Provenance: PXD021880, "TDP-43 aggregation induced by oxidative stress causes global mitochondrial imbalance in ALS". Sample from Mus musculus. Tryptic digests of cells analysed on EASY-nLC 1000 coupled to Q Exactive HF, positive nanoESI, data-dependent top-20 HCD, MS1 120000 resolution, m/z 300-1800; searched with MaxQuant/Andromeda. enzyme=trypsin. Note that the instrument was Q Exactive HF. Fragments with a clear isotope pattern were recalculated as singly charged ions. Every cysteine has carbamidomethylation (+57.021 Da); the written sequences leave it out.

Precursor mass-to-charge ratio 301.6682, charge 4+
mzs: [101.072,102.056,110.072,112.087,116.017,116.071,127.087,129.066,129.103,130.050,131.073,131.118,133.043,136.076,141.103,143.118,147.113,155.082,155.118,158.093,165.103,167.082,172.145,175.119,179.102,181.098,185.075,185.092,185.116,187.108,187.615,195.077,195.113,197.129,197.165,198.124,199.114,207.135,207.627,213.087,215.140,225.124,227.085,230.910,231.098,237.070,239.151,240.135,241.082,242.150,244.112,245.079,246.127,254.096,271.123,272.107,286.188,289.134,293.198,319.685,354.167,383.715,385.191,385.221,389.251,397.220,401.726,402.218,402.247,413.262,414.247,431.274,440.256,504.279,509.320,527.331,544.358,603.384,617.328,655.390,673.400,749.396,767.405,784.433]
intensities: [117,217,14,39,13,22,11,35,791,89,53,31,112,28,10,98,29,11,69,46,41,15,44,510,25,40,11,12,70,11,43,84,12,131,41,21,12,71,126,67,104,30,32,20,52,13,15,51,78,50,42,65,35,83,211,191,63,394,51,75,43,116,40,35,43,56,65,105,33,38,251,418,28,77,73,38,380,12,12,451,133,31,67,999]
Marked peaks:
175.119,y1 +R
431.274,y3 +QK
544.358,y4 +L
673.400,y5 +E
401.726,y6^2 +E
289.134,b2 +KC
402.218,b3 +L
158.093,y1-NH3
286.188,y2-NH3
413.262,y3-H2O
414.247,y3-NH3
207.627,y3-NH3^2
527.331,y4-NH3
655.390,y5-H2O
784.433,y6-H2O
271.123,b2-H2O
272.107,b2-NH3
385.191,b3-NH3
242.150,int LQ
101.072,imm Q
102.056,imm E
112.087,imm R-NH3
133.043,imm C(cam)
Proposed peptides:
- KCLEELQKR: 99%
Formula: C50H90N16O16S; Calculated monoisotopic mass: 1202.6441 Da; Precursor error: -0.4 ppm; Share of listed intensity explained: 59%; Backbone bonds with an ion: 6 of 8; Neutral mass: 1202.644 Da